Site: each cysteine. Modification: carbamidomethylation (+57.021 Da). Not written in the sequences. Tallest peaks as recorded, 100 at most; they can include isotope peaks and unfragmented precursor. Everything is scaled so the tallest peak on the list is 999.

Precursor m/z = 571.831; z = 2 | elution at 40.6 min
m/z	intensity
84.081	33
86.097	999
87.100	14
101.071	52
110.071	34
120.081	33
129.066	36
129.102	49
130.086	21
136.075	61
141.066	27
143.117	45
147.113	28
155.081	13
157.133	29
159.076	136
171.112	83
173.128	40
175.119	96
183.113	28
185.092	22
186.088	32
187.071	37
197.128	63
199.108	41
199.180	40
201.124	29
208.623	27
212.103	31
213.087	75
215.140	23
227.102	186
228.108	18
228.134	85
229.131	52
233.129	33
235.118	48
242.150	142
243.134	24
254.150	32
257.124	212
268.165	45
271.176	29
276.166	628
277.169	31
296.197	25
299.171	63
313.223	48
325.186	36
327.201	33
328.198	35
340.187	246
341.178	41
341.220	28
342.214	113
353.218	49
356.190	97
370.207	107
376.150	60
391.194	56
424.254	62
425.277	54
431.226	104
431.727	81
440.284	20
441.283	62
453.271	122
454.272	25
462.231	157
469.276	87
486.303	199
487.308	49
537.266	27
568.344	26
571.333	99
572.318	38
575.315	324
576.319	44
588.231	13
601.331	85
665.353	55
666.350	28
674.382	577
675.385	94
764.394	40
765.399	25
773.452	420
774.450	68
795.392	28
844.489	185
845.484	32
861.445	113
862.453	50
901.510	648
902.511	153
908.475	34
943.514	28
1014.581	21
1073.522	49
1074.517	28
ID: GAIGAVVLADTR
P(correct): 0.65
Runners-up: GALGAVVLADTR (confidence 0.35)
Explained peaks (best match): y1+ 175.119; y2+ 276.166; y3+ 391.194; y4+ 462.231; y5+ 575.315; y6+ 674.382; y7+ 773.452; y8+ 844.489; y9+ 901.510; b2+ 129.066; b3+ 242.150; b4+ 299.171; b5+ 370.207; b6+ 469.276; b7+ 568.344; a2+ 101.071; a4+ 271.176; a5+ 342.214; a6+ 441.283; internal IG-CO 143.117; internal IG 171.112; internal GAV 228.134; internal GAVV 327.201; internal IGAV 341.220; immonium L/I 86.097; immonium L/I M+1 87.100; y2+ M+1 277.169; y5+ M+1 576.319; y6+ M+1 675.385; y7+ M+1 774.450; y9+ M+1 902.511
Apparently also in the isolation window: DAPEIIPDPYDPNKK (3+, m/z 571.29): y1+ 147.113; b2+ 187.071; y4+ 486.303; y5+ 601.331; y6+ 764.394; y7+ 861.445; y9+ 1073.522

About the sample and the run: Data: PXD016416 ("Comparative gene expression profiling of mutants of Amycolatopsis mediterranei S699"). Derived from Amycolatopsis mediterranei S699. Sample conditions: material: cells. Protein digestion was performed with trypsin. Acquired on Q Exactive.